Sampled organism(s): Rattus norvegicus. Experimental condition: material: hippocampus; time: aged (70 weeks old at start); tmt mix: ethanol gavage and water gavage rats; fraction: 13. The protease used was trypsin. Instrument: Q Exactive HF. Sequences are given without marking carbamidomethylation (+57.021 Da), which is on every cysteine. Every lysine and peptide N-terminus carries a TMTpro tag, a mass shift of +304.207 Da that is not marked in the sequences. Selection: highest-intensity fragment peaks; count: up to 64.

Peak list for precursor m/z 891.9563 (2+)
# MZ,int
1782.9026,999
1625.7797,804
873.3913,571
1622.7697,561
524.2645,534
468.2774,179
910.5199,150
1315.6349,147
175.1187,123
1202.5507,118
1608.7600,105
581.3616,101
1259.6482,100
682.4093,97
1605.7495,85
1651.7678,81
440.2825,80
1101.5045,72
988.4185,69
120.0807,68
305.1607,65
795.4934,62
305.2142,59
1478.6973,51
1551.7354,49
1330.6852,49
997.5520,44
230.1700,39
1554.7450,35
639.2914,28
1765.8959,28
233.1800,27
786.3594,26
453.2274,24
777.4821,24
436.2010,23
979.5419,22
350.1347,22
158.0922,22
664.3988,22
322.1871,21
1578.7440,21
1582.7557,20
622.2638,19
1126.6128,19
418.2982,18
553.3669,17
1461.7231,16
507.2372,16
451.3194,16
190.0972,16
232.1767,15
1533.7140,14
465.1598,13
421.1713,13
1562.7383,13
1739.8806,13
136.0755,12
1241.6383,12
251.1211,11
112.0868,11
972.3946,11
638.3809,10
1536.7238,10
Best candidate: YLTLDSFDAMFR, 99%
PTMs: only the fixed ones; Elemental formula: C76[13C]7H124N16[15N]2O23S; Monoisotopic mass: 1781.8983 Da; Precursor mass error: -0.1 ppm; Cleavages seen: 11 of 11
Peak assignments: 175.1187 is y1 +R; 322.1871 is y2 +F; 453.2274 is y3 +M; 524.2645 is y4 +A; 639.2914 is y5 +D; 786.3594 is y6 +F; 873.3913 is y7 +S; 988.4185 is y8 +D; 1101.5045 is y9 +L; 1202.5507 is y10 +T; 1315.6349 is y11 +L; 468.2774 is b1 +Y; 581.3616 is b2 +L; 682.4093 is b3 +T; 795.4934 is b4 +L; 910.5199 is b5 +D; 997.5520 is b6 +S; 1259.6482 is b8 +FD; 1330.6852 is b9 +A; 1461.7231 is b10 +M; 158.0922 is y1-NH3; 305.1607 is y2-NH3; 436.2010 is y3-NH3; 507.2372 is y4-NH3; 622.2638 is y5-NH3; 664.3988 is b3-H2O; 777.4821 is b4-H2O; 979.5419 is b6-H2O; 1126.6128 is b7-H2O; 1241.6383 is b8-H2O; 440.2825 is a1; 553.3669 is a2; 1782.9026 is parent; 350.1347 is int DSF; 421.1713 is int SFDA; 465.1598 is int DSFD; 112.0868 is immonium R-NH3; 120.0807 is immonium F; 136.0755 is immonium Y; 305.2142 is whole tag